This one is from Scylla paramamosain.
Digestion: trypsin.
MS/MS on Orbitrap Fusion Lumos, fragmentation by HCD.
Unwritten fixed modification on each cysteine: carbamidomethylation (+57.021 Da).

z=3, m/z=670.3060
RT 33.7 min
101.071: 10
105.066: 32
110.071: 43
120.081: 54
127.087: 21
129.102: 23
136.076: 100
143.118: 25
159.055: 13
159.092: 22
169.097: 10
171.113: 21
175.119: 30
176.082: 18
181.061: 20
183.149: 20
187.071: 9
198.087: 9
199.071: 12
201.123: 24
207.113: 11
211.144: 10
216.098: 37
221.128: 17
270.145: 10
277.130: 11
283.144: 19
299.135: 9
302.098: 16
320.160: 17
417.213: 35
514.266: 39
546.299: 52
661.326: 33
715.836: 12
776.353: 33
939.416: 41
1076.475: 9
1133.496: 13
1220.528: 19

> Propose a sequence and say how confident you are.
SQTFDPLSGHYDDGGVSAR
Confidence: almost certain

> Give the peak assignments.
136.076: immonium Y, 120.081: immonium F, 546.299: y6, 110.071: immonium H, 939.416: y9, 216.098: b2, 661.326: y7, 776.353: y8, 175.119: y1, 201.123: internal LS, 183.149: internal PL-CO, 1220.528: y12, 1133.496: y11, 715.836: y14++, 199.071: b2-NH3, 101.071: immonium Q, 211.144: internal PL, 198.087: b2-H2O, 299.135: b3-H2O, 1076.475: y10

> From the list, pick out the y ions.
y1, y6, y7, y8, y9, y10, y11, y12 and y14.

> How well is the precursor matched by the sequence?
Expected m/z 670.3047; deviation +2.0 ppm.

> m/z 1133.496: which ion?
m/z 1133.496 represents y11, namely the last 11 residues (GHYDDGGVSAR), charge 1+.